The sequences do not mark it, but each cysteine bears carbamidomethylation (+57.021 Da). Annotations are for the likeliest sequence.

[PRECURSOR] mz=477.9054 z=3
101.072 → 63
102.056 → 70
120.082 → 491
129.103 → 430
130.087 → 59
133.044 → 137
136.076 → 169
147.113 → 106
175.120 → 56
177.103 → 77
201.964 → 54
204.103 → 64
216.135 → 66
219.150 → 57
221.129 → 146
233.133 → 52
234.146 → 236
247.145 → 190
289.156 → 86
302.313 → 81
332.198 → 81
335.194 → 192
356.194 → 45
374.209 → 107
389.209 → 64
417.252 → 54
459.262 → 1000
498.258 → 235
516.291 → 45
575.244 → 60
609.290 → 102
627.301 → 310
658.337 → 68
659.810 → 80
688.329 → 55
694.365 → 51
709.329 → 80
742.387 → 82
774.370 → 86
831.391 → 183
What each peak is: Q immonium at 101.072, E immonium at 102.056, F immonium at 120.082, y1-H2O at 129.103, y1-NH3 at 130.087, C(cam) immonium at 133.044, Y immonium at 136.076, y1 at 147.113, y2-H2O at 216.135, y2 at 234.146, y3 at 335.194, y4 at 498.258, y5-H2O at 609.290, y5 at 627.301, b6 at 658.337, y11(2+) at 659.810, y6 at 774.370, y7 at 831.391
Interpretation: LKQACGFEYTSK (confident)
Bonds covered: 8 of 11 | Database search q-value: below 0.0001 | Measured neutral mass: 1430.694 Da

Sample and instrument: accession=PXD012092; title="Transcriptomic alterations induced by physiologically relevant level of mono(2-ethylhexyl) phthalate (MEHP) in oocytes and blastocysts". The sample is from Bos taurus. Sample details: material: in vitro matured oocytes (pool of 200). Peptides were generated by digestion with trypsin. Acquired on Q Exactive.